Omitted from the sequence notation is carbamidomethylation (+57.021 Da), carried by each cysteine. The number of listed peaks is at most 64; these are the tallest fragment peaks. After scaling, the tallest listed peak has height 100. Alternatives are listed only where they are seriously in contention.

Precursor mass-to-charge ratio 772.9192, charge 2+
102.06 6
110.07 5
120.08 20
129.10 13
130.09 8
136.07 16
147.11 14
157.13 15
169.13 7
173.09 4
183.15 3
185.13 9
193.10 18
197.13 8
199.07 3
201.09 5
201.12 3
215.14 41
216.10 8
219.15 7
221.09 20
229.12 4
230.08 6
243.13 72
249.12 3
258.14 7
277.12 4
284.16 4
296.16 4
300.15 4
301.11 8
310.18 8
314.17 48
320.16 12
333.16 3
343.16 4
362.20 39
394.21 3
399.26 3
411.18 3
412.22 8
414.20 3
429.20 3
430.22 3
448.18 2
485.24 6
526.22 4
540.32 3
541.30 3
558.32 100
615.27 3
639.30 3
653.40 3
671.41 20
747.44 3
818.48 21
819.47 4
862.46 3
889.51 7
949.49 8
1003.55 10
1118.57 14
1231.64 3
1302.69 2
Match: LEALDNAFLPVSQK
Confidence: very high, 99%
Other contenders: n/a
PTMs: none | Molecular formula: C70H113N17O22 | Explained intensity: 79% | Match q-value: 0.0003 | Precursor neutral mass: 1543.824 Da | Residues the ladder does not order: L1-E2, P10-V11, S12-Q13
Peak labels: 102.06 -> imm. E; 120.08 -> imm. F; 129.10 -> y1-H2O; 130.09 -> y1-NH3; 147.11 -> y1; 157.13 -> internal AL-CO; 169.13 -> internal PV-CO; 173.09 -> internal EA-CO; 185.13 -> internal AL; 197.13 -> internal PV; 201.09 -> internal EA; 201.12 -> internal LD-CO; 215.14 -> a2; 216.10 -> internal SQ; 229.12 -> internal LD; 230.08 -> internal DN; 243.13 -> b2; 258.14 -> y2-NH3; 284.16 -> internal PVS; 296.16 -> b3-H2O; 300.15 -> internal ALD; 301.11 -> internal DNA; 314.17 -> b3; 333.16 -> internal NAF; 343.16 -> internal LDN; 362.20 -> y3; 412.22 -> internal PVSQ; 414.20 -> internal ALDN; 448.18 -> internal DNAF; 540.32 -> y5-H2O; 541.30 -> y5-NH3; 558.32 -> y5; 639.30 -> b6-NH3; 653.40 -> y6-H2O; 671.41 -> y6; 818.48 -> y7; 889.51 -> y8; 1003.55 -> y9; 1118.57 -> y10; 1302.69 -> y12

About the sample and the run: Proteins were subjected to digestion with trypsin. The mass spectrometer was Q Exactive. Fragment peaks have been charge-reduced to 1+ wherever their charge could be determined.